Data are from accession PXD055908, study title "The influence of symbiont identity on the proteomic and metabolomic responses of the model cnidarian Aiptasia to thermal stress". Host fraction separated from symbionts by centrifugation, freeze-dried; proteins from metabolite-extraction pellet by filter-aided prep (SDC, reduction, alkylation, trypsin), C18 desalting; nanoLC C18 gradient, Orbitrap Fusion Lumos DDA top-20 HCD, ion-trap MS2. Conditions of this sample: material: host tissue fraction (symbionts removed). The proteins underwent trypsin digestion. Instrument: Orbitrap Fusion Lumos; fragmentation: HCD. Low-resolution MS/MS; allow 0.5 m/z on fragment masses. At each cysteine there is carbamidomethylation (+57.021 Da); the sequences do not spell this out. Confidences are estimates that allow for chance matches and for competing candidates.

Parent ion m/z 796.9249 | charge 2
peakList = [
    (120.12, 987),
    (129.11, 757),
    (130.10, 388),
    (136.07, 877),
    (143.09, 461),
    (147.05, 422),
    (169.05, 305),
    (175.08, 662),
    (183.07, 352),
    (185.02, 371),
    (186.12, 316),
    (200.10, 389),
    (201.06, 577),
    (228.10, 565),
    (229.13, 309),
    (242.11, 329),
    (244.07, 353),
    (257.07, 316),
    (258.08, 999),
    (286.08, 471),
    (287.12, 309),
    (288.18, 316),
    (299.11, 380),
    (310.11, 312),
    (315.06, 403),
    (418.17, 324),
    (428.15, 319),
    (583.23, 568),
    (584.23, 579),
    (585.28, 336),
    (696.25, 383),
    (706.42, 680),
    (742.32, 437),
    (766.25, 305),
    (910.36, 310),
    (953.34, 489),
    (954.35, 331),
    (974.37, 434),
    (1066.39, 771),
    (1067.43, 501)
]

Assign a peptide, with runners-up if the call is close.
1. LNAEVIQEICLYK (prob. 99%)

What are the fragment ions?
{"136.07": "immonium Y", "147.05": "y1", "200.10": "a2", "228.10": "b2", "299.11": "b3", "310.11": "y2", "428.15": "b4", "583.23": "y4", "696.25": "y5", "953.34": "y7", "954.35": "y7 M+1", "1066.39": "y8", "1067.43": "y8 M+1"}

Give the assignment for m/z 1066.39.
m/z 1066.39 is labelled y8, which refers to the last 8 residues (IQEICLYK), charge 1+.

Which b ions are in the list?
b2, b3 and b4.

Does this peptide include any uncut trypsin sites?
Zero.